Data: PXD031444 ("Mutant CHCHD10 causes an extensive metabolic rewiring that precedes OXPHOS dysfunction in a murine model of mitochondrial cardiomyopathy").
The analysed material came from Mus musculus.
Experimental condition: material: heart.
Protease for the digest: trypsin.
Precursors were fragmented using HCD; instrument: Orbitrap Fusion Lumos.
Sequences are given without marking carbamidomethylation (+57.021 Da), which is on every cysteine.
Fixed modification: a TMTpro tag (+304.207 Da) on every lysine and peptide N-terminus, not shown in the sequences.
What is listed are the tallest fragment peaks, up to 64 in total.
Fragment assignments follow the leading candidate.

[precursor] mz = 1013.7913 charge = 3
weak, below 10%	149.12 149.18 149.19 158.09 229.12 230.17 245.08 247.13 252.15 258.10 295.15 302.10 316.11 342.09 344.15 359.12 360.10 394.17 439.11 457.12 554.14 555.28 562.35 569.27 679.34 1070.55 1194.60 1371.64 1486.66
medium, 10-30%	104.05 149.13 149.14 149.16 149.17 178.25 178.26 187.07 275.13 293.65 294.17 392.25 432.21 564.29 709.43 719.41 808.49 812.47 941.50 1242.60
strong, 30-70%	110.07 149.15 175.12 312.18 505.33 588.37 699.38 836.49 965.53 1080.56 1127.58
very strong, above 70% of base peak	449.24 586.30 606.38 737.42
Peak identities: 175.12: y1 +R, 312.18: y2 +H, 449.24: y3 +H, 586.30: y4 +H, 293.65: y4(2+), 699.38: y5 +L, 812.47: y6 +L, 941.50: y7 +E, 1070.55: y8 +E, 1127.58: y9 +G, 564.29: y9(2+), 1242.60: y10 +D, 1371.64: y11 +E, 392.25: b1 +S, 505.33: b2 +L, 606.38: b3 +T, 737.42: b4 +M, 836.49: b5 +V, 965.53: b6 +E, 1080.56: b7 +D, 1194.60: b8 +N, 158.09: y1-17, 294.17: y2-18, 295.15: y2-17, 432.21: y3-17, 569.27: y4-17, 555.28: y9-18(2+), 588.37: b3-18, 719.41: b4-18, 709.43: a4, 808.49: a5, 187.07: int. GE, 229.12: int. VE, 245.08: int. ED, 247.13: int. HH-28, 275.13: int. HH, 302.10: int. EDG, 316.11: int. GEE, 342.09: int. EDD-18, 344.15: int. VED, 359.12: int. EDN, 360.10: int. EDD, 104.05: immonium M, 110.07: immonium H
Rank 1: SLTMVEDNEDDDEDGEELLHHHR
Confidence in the match: almost certain, 99%
Not ruled out: -
Matched intensity: 82% | Cleavages seen: 19 of 22 | Neutral mass: 3038.352 Da